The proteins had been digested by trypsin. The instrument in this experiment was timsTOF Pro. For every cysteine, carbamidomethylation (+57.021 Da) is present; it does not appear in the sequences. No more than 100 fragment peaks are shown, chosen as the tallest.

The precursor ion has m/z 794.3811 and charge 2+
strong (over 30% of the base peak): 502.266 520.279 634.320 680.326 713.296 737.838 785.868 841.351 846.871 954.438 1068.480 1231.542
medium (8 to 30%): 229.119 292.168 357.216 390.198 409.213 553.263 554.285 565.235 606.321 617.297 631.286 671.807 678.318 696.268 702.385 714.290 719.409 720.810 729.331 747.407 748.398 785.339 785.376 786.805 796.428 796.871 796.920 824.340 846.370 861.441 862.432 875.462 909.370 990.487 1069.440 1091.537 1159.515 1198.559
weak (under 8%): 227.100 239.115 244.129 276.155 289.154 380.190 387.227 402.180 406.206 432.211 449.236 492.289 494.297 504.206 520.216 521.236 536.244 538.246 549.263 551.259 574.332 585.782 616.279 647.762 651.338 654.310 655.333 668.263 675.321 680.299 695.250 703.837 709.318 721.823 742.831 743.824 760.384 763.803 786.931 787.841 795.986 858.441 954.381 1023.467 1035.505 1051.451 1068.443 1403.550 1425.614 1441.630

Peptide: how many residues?
12 residues long.

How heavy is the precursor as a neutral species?
Taking the proton mass 1.00728 off the m/z and then multiplying by 2 gives 1586.748 Da.

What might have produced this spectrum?
IDKYNLQCYNEK, 99%

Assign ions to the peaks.
229.119 -> b2, 244.129 -> int DK, 276.155 -> y2, 292.168 -> int KY, 357.216 -> b3, 390.198 -> y3, 402.180 -> int LQC, 502.266 -> b4-H2O, 520.279 -> b4, 521.236 -> int DKYN, 536.244 -> y4-NH3, 553.263 -> y4, 616.279 -> y9 2+, 617.297 -> b5-NH3, 634.320 -> b5, 671.807 -> y10-NH3 2+, 680.326 -> y10 2+, 696.268 -> y5-NH3, 713.296 -> y5, 719.409 -> a6, 729.331 -> y11-NH3 2+, 737.838 -> y11 2+, 747.407 -> b6, 785.376 -> parent-H2O 2+, 785.868 -> parent-NH3 2+, 824.340 -> y6-NH3, 841.351 -> y6, 858.441 -> b7-NH3, 875.462 -> b7, 954.438 -> y7, 1035.505 -> b8, 1051.451 -> y8-NH3, 1068.480 -> y8, 1198.559 -> b9, 1231.542 -> y9, 1441.630 -> b11

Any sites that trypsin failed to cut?
Missed after K3; count 1.

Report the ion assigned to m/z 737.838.
m/z 737.838 is labelled y11 2+, which refers to the last 11 residues (DKYNLQCYNEK), charge 2+.

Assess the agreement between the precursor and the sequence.
Referenced to the computed m/z of 794.3772, the error is +4.9 ppm.

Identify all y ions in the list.
y2, y3, y4, y5, y6, y7, y8, y9, y10 and y11.